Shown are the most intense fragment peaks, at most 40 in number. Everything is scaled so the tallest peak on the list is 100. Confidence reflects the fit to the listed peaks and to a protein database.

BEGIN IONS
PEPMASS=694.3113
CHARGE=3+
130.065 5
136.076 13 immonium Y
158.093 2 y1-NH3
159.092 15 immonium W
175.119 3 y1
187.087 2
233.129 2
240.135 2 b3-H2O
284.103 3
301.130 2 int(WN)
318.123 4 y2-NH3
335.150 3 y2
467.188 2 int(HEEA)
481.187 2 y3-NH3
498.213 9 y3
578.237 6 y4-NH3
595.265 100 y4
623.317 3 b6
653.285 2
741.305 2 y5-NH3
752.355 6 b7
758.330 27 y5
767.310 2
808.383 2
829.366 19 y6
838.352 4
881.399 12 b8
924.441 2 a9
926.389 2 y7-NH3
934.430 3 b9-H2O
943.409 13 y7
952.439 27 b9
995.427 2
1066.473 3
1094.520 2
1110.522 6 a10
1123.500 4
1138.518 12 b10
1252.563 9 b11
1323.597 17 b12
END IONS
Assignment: GSLEVHEEAWNAYPYC(+57.02)R (confident)
Error: +0.6 ppm | Intensity explained: 91% | Backbone bonds with an ion: 11 of 16 | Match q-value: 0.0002 | Neutral mass: 2079.912 Da

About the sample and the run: Organisms in this study: Spodoptera frugiperda and Trichoplusia ni. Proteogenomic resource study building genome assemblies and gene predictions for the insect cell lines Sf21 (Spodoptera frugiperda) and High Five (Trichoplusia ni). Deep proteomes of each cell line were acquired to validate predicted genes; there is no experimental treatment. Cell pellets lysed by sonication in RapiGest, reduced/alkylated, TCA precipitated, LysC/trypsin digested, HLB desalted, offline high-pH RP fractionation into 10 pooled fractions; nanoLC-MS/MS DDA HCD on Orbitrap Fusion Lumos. The sample: strain: High Five; material: cells; extract: tryptic peptides, high pH reversed-phase prefractionated; method: MaxQuant Andromeda peak list, HCD FTMS. Proteins were subjected to digestion with trypsin. These are deconvoluted peaks, so an ion of higher charge, the precursor included, can appear at its 1+ m/z.